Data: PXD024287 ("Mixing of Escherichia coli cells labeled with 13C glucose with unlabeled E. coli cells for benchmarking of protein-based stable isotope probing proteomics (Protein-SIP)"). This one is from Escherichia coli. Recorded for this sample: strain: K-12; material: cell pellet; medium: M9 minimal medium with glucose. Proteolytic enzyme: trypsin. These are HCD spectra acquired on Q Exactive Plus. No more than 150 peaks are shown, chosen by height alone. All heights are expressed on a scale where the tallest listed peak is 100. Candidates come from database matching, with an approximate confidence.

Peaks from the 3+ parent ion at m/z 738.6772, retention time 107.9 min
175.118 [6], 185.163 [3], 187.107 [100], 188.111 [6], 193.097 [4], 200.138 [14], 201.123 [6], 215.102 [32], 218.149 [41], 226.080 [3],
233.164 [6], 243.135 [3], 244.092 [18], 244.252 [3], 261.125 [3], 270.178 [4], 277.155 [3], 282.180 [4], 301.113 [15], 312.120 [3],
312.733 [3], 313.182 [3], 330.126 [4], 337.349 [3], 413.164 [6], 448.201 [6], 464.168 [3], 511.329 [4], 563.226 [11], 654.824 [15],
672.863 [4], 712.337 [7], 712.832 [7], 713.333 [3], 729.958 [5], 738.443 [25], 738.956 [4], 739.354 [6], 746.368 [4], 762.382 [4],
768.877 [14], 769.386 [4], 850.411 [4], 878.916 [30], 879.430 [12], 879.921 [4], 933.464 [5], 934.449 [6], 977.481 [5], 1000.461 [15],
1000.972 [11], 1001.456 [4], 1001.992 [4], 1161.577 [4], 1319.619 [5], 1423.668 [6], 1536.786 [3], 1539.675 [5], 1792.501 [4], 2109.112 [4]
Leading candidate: DVDQGYLDFLDTLRN[+0.9840]DDAK - 98%
Modified residues: deamidation on N15
Matched intensity: 67%
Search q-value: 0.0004
Protein: Amidophosphoribosyltransferase (purF, P0AG16)
Taxon: Escherichia coli
Neutral mass: 2213.010 Da
Interpreted peaks:
187.107 → a2
188.111 → a2 iso1
200.138 → y2-H2O
201.123 → y2-NH3
215.102 → b2
218.149 → y2
244.092 → internal-DQ
277.155 → internal-YL
301.113 → internal-DQG
312.120 → b3-H2O
330.126 → b3
448.201 → y4
563.226 → y5
654.824 → y11++
712.337 → y12++
712.832 → y12++ iso1
713.333 → y12++ iso2
768.877 → y13++
850.411 → y14++
878.916 → y15++
933.464 → y8
1000.461 → y17++
1161.577 → y10
1423.668 → y12